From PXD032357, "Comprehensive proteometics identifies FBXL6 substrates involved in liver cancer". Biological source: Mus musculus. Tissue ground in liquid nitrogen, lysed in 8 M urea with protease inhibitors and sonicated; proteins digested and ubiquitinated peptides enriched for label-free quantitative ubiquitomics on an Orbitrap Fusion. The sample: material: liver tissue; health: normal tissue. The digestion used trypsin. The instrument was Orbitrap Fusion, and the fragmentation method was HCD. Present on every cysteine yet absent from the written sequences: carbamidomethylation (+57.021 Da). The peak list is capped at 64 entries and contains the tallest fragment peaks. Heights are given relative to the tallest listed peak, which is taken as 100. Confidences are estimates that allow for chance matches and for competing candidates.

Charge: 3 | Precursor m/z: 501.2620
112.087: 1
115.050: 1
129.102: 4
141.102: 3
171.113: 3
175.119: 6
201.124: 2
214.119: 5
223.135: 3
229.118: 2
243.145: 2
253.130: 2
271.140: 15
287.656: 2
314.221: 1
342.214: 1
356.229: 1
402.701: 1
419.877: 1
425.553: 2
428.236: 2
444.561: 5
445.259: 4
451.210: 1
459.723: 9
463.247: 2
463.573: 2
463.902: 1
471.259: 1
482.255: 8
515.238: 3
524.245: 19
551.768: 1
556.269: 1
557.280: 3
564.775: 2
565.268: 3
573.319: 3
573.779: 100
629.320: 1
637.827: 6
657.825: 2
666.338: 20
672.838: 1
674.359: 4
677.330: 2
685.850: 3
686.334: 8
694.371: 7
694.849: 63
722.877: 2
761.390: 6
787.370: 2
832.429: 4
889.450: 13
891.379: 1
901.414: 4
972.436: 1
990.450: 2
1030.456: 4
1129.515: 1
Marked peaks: 573.78: y9^2+, 694.85: y10^2+, 524.25: y8^2+, 459.72: y7^2+, 175.12: y1, 445.26: y3, 1030.46: y8-NH3, 901.41: y7-NH3, 565.27: y9-NH3^2+, 557.28: y4-NH3, 223.14: y3^2+, 515.24: y8-H2O^2+, 287.66: y4^2+, 787.37: y6-NH3, 229.12: internal VE, 201.12: internal VE-CO, 428.24: y3-NH3, 564.78: y9-H2O^2+, 451.21: y7-NH3^2+, 342.21: internal K(gg)V, 356.23: b2, 314.22: internal K(gg)V-CO, 402.70: y6^2+, 112.09: R-NH3 immonium, 471.26: internal K(gg)VE, 1129.52: y9-NH3
Ranking: {"IK(gg)VENTEENRR": 0.99}
Mods: a diglycine remnant of ubiquitin on K2
Mass error: -0.2 ppm
Bonds covered: 8 of 10
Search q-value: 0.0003
Protein: Fructose-bisphosphate aldolase B (Aldob, Q91Y97)
Protein positions: 47-57
Precursor neutral mass: 1500.764 Da
Order taken from the database: T6-E7, N9-R10
Probable second peptide in the scan: IGASTQAAQR, charge 2, m/z 501.77; its peaks: 171.11: b2, 674.36: y6, 761.39: y7, 832.43: y8, 889.45: y9